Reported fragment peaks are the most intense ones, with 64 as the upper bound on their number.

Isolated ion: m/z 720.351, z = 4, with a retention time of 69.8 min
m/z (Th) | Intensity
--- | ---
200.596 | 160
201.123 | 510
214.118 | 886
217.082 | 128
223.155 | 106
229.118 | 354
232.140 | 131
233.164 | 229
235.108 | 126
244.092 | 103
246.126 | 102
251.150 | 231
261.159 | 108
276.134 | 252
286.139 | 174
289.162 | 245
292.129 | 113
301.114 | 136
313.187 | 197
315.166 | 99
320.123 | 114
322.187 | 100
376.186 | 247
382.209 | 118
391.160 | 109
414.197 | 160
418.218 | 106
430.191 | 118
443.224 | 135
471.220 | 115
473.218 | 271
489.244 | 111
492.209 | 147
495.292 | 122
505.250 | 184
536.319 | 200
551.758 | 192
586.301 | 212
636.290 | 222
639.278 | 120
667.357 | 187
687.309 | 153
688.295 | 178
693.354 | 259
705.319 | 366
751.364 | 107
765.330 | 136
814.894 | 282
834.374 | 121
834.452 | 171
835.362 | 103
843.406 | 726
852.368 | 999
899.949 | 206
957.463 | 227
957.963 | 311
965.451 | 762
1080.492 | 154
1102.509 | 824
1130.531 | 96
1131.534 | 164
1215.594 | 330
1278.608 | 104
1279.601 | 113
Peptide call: NVTDFGAFIDLGGADGLLHISEMSWGR
Match confidence: near certain, 99%
Modified residues: none
Elemental formula: C128H192N34O40S
Matched intensity: 75%
Bonds covered: 17 of 26
Protein: 30S ribosomal protein S1 (rps1, C7GDH9)
Location: 203-229
Taxon: Roseburia intestinalis
Measured neutral mass: 2877.375 Da
Residues whose order the peaks leave open: N1-V2, F5-A7, F8-D10, G13-D15, G16-L17, G26-R27
Assigned peaks: y7 852.368 | b2 214.118 | y9 1102.509 | y8 965.451 | y16^2 843.406 | VT internal 201.123 | b7 705.319 | ID internal 229.118 | y10 1215.594 | b19^2 iso1 957.963 | y15^2 814.894 | y12^2 693.354 | FGA internal 276.134 | FID internal 376.186 | LH internal 251.150 | FI-CO internal 233.164 | b19^2 957.463 | y5 636.290 | y17^2 899.949 | y9^2 551.758 | y4 505.250 | b7-NH3 688.295 | DLG internal 286.139 | b10 1080.492 | b7-H2O 687.309 | y6 765.330 | GGAD internal 301.114 | y2 232.140 | TD internal 217.082 | b8-H2O 834.374 | b4 430.191 | DFG internal 320.123 | DFGA internal 391.160 | FI internal 261.159 | LH-CO internal 223.155 | y3 418.218 | GAD internal 244.092 | b8-NH3 835.362 | b3 315.166

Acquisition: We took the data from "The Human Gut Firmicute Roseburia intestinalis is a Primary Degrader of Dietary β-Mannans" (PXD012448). The biological source of the sample is Roseburia intestinalis L1-82. Conditions of this sample: strain: L1-82; genome: PRJNA30005; medium: YCFA with 0.5% glucose; time: mid-exponential phase. enzyme=trypsin. How were the spectra acquired? On Q Exactive, using HCD.